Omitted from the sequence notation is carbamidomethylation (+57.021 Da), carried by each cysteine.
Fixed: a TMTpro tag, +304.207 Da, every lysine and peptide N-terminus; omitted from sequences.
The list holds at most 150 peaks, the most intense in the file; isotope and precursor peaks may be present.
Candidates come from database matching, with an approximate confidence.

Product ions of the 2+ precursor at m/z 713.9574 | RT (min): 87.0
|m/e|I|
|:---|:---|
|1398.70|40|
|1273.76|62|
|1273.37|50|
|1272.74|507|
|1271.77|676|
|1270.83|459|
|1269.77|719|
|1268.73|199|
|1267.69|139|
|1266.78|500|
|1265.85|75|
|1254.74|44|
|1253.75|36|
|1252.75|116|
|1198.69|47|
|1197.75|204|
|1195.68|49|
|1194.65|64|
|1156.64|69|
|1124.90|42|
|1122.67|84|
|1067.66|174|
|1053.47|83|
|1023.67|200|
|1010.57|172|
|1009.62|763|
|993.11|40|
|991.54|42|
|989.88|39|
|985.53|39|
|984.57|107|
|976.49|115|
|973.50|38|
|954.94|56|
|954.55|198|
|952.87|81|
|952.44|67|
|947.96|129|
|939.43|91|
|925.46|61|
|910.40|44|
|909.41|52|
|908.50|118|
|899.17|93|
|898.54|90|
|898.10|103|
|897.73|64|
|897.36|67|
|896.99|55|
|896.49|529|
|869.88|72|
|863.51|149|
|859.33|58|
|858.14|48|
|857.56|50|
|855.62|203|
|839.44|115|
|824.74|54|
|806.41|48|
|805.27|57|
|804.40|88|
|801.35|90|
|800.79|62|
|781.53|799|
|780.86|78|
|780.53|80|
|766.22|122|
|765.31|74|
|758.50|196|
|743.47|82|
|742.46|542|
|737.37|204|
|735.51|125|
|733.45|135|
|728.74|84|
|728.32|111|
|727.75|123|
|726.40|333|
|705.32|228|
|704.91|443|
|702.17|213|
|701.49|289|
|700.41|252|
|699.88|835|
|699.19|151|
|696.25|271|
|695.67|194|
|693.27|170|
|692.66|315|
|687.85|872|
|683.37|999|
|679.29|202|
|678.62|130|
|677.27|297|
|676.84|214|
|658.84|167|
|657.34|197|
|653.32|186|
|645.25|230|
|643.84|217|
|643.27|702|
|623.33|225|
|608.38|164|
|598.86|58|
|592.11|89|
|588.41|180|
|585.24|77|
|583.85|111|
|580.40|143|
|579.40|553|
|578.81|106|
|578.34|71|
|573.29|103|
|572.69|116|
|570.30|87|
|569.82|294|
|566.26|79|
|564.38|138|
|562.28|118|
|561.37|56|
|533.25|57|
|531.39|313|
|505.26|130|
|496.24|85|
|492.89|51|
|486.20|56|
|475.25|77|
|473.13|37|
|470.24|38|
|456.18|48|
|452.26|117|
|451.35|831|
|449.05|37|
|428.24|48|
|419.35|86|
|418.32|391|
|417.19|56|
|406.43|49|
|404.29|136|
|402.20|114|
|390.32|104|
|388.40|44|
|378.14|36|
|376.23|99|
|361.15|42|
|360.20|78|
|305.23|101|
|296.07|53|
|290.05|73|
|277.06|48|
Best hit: LLGLGPVIGQR (0.99)
Modified residues: only the fixed ones
Calculated mass: 1425.8992 Da
Error: +0.7 ppm
Bonds covered: 9 of 10
Source protein: Tricorn protease homolog (KY5_3368, A0A291QA38)
Taxon: Streptomyces formicae
Observed mass: 1425.900 Da
Fragment annotation:
ion	m/z
y10	1009.62
y9	896.49
parent-H2O 2+	704.91
b1	418.32
y7	726.40
b2	531.39
b4	701.49
b6	855.62
b7	954.55
b5	758.50
b3	588.41
b8	1067.66
y10 isotope	1010.57
b10	1252.75
y8	839.44
a1	390.32
b3-H2O	570.30
b1 isotope	419.35
y3	360.20
y4-NH3	456.18
b10 isotope	1253.75

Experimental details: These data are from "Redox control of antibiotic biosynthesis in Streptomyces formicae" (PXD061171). The sample was sourced from Streptomyces formicae. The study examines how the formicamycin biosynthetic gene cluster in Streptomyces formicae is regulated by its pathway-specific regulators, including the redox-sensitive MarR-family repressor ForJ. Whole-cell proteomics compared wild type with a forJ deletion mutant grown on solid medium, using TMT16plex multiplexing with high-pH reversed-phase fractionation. Sample details: material: whole-cell biomass; medium: SFM agar; time: 5 days growth. Digestion: trypsin. Precursors were fragmented using CID; instrument: Orbitrap Eclipse. Fragment masses are of low resolution, good to about 0.5 m/z.